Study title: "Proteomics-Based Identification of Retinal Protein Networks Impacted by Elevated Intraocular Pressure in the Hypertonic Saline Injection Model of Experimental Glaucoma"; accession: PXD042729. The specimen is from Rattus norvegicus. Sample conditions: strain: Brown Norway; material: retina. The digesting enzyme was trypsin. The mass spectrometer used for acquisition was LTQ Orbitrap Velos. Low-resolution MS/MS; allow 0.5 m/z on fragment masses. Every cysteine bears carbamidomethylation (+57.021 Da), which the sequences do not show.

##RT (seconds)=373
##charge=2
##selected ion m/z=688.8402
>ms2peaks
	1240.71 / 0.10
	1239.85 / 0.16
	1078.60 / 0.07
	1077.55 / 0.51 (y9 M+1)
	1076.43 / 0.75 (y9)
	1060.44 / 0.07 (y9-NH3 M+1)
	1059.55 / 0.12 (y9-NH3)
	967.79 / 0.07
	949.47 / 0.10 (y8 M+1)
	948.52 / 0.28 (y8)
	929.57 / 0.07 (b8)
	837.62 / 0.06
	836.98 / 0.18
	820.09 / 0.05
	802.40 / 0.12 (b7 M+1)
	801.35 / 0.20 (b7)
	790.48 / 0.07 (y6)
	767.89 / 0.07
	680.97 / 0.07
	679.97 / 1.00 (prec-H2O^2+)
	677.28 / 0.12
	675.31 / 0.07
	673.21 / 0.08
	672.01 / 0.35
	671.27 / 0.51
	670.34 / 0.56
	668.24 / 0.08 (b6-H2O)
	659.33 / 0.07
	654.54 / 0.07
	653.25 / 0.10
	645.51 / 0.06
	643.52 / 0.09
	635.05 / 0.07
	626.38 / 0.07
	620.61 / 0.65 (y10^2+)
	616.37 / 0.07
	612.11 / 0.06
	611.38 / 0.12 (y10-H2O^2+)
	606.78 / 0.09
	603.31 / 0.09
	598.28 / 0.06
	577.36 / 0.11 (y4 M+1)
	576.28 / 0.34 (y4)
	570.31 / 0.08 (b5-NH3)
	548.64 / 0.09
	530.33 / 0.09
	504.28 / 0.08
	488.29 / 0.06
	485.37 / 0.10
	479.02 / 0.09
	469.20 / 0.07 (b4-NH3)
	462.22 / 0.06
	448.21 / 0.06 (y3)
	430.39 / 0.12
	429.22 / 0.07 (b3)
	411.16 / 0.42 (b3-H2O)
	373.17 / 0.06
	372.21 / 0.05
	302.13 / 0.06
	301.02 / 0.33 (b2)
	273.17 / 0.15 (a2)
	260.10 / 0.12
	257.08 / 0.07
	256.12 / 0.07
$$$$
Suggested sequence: HYQGTVDKLCR 99%
Modifications: only the fixed ones; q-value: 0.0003; Source protein: Syntaxin-binding protein 1 (Stxbp1, P61765); Residues: 357-367; Organism: Rattus norvegicus; Neutral mass: 1375.666 Da